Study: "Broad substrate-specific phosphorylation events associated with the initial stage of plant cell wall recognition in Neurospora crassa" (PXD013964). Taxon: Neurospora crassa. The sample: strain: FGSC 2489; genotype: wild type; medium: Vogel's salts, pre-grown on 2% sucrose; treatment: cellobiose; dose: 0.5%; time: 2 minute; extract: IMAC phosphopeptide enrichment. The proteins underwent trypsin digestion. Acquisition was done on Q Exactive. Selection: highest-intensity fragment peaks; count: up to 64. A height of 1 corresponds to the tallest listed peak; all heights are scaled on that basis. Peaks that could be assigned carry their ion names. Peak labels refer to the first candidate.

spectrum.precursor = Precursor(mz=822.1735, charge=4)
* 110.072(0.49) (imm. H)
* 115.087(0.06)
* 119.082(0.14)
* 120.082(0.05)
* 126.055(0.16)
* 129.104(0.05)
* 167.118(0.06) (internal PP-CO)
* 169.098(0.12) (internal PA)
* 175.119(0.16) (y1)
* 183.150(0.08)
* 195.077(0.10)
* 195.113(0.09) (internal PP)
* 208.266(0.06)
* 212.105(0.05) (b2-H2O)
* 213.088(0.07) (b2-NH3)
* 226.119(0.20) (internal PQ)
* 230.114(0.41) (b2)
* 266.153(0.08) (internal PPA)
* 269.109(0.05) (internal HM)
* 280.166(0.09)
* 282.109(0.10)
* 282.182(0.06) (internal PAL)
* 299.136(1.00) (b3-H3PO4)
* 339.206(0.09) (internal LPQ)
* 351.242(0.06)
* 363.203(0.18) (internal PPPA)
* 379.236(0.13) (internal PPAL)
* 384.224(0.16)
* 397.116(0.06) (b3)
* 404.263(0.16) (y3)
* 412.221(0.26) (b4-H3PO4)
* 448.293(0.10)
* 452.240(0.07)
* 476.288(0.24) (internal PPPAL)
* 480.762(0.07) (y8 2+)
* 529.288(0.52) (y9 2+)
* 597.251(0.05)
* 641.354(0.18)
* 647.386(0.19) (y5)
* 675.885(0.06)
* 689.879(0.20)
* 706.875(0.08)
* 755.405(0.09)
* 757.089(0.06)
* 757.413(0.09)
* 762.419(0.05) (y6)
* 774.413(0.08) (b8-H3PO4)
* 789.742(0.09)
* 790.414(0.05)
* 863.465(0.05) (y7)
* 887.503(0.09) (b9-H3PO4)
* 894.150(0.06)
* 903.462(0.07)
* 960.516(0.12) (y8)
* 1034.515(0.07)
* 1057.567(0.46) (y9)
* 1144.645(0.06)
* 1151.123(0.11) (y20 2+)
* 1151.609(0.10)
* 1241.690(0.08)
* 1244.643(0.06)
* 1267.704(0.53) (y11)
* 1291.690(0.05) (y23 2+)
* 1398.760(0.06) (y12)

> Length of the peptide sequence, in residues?
The peptide has 29 residues.

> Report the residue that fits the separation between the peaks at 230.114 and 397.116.
A difference of 167.002 is observed; it matches serine (S) with phosphorylation, residue mass 166.998.

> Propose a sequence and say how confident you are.
TQS[Phospho]LPPPALPQLVAEQHMPIPPTDKDTKR [0.98]